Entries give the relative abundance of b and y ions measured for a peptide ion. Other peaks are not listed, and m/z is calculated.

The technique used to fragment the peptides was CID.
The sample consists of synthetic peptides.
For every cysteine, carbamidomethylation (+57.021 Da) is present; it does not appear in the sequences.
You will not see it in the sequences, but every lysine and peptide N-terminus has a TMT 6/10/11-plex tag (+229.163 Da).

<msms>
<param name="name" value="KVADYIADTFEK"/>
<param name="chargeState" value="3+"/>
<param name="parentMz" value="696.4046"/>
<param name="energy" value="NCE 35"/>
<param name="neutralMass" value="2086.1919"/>
<peaks>
  <p moz="294.218" y="2" ion="b1 2+"/>
  <p moz="343.752" y="2" ion="b2 2+"/>
  <p moz="376.276" y="12" ion="y1"/>
  <p moz="377.221" y="2" ion="y4 2+"/>
  <p moz="379.270" y="5" ion="b3 2+"/>
  <p moz="436.784" y="100" ion="b4 2+"/>
  <p moz="505.318" y="23" ion="y2"/>
  <p moz="518.316" y="30" ion="b5 2+"/>
  <p moz="574.858" y="58" ion="b6 2+"/>
  <p moz="587.428" y="2" ion="b1"/>
  <p moz="610.376" y="23" ion="b7 2+"/>
  <p moz="652.387" y="20" ion="y3"/>
  <p moz="667.890" y="47" ion="b8 2+"/>
  <p moz="718.414" y="15" ion="b9 2+"/>
  <p moz="753.434" y="24" ion="y4"/>
  <p moz="791.948" y="12" ion="b10 2+"/>
  <p moz="856.469" y="13" ion="b11 2+"/>
  <p moz="868.461" y="18" ion="y5"/>
  <p moz="872.561" y="3" ion="b4"/>
  <p moz="939.498" y="21" ion="y6"/>
  <p moz="1035.624" y="3" ion="b5"/>
  <p moz="1052.583" y="3" ion="y7"/>
  <p moz="1148.708" y="3" ion="b6"/>
  <p moz="1215.646" y="14" ion="y8"/>
  <p moz="1219.745" y="1" ion="b7"/>
  <p moz="1334.772" y="1" ion="b8"/>
</peaks>
</msms>

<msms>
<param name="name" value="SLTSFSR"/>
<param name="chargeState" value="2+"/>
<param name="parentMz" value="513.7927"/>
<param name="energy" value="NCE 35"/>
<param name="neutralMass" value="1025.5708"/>
<peaks>
  <p moz="175.119" y="42" ion="y1"/>
  <p moz="248.629" y="4" ion="y4 2+"/>
  <p moz="262.151" y="8" ion="y2"/>
  <p moz="299.153" y="4" ion="y5 2+"/>
  <p moz="317.202" y="41" ion="b1"/>
  <p moz="355.695" y="1" ion="y6 2+"/>
  <p moz="409.219" y="12" ion="y3"/>
  <p moz="430.286" y="42" ion="b2"/>
  <p moz="496.251" y="40" ion="y4"/>
  <p moz="531.334" y="39" ion="b3"/>
  <p moz="597.299" y="59" ion="y5"/>
  <p moz="618.366" y="82" ion="b4"/>
  <p moz="710.383" y="40" ion="y6"/>
  <p moz="765.434" y="100" ion="b5"/>
  <p moz="852.466" y="95" ion="b6"/>
</peaks>
</msms>

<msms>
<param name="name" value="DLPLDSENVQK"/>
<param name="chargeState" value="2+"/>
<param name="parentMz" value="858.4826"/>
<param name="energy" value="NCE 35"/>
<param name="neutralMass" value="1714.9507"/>
<peaks>
  <p moz="345.197" y="41" ion="b1"/>
  <p moz="376.276" y="12" ion="y1"/>
  <p moz="458.281" y="31" ion="b2"/>
  <p moz="504.334" y="13" ion="y2"/>
  <p moz="555.334" y="4" ion="b3"/>
  <p moz="603.403" y="6" ion="y3"/>
  <p moz="629.846" y="2" ion="y9 2+"/>
  <p moz="668.418" y="9" ion="b4"/>
  <p moz="686.388" y="4" ion="y10 2+"/>
  <p moz="717.446" y="15" ion="y4"/>
  <p moz="783.445" y="97" ion="b5"/>
  <p moz="846.488" y="2" ion="y5"/>
  <p moz="870.477" y="2" ion="b6"/>
  <p moz="933.520" y="100" ion="y6"/>
  <p moz="999.520" y="9" ion="b7"/>
  <p moz="1048.547" y="12" ion="y7"/>
  <p moz="1113.562" y="8" ion="b8"/>
  <p moz="1161.631" y="5" ion="y8"/>
  <p moz="1212.631" y="9" ion="b9"/>
  <p moz="1258.684" y="59" ion="y9"/>
  <p moz="1340.690" y="8" ion="b10"/>
  <p moz="1371.768" y="14" ion="y10"/>
</peaks>
</msms>

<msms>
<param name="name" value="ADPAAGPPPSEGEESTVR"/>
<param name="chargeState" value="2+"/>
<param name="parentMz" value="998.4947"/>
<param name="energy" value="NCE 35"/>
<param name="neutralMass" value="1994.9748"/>
<peaks>
  <p moz="301.207" y="3" ion="b1"/>
  <p moz="416.234" y="69" ion="b2"/>
  <p moz="462.267" y="4" ion="y4"/>
  <p moz="584.324" y="6" ion="b4"/>
  <p moz="591.310" y="7" ion="y5"/>
  <p moz="594.281" y="1" ion="y11 2+"/>
  <p moz="642.807" y="4" ion="y12 2+"/>
  <p moz="655.361" y="17" ion="b5"/>
  <p moz="712.383" y="20" ion="b6"/>
  <p moz="777.374" y="10" ion="y7"/>
  <p moz="790.881" y="1" ion="y16 2+"/>
  <p moz="809.435" y="4" ion="b7"/>
  <p moz="848.395" y="3" ion="y17 2+"/>
  <p moz="906.488" y="4" ion="b8"/>
  <p moz="1090.501" y="4" ion="y10"/>
  <p moz="1187.554" y="9" ion="y11"/>
  <p moz="1219.616" y="6" ion="b11"/>
  <p moz="1284.607" y="26" ion="y12"/>
  <p moz="1341.628" y="24" ion="y13"/>
  <p moz="1405.680" y="4" ion="b13"/>
  <p moz="1412.665" y="7" ion="y14"/>
  <p moz="1483.702" y="2" ion="y15"/>
  <p moz="1534.722" y="2" ion="b14"/>
  <p moz="1580.755" y="100" ion="y16"/>
  <p moz="1695.782" y="4" ion="y17"/>
  <p moz="1821.870" y="3" ion="b17"/>
</peaks>
</msms>